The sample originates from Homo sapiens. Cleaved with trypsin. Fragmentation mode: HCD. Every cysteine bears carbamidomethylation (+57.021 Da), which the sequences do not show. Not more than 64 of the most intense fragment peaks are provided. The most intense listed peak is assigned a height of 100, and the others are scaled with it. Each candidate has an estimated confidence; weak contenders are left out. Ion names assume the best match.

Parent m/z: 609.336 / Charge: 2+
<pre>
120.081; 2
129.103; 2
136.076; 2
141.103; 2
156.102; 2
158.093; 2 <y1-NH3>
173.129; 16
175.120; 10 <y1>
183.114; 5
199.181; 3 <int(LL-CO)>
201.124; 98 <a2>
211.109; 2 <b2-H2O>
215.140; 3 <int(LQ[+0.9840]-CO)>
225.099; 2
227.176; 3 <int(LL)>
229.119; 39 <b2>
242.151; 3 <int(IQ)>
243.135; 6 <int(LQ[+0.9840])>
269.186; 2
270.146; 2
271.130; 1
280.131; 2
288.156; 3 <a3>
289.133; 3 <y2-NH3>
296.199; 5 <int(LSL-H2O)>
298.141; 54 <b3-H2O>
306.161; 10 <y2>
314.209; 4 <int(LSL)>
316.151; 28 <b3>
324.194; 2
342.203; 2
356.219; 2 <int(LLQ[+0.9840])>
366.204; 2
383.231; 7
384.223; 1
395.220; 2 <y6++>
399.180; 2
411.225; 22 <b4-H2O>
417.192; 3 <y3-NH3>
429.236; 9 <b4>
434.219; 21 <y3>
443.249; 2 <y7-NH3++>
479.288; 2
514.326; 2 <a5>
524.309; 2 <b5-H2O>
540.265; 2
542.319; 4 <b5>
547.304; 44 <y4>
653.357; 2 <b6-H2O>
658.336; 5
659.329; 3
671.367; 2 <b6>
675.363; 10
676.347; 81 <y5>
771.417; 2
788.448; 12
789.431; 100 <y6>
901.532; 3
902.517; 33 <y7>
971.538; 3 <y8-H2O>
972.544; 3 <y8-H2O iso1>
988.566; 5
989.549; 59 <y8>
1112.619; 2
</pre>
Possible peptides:
1. DLSLLQ[+0.9840]IQMR 99%
Modifications: deamidation on Q6
Monoisotopic mass: 1216.6486 Da
Share of listed intensity explained: 87%
Order not shown by the fragments: D1-L2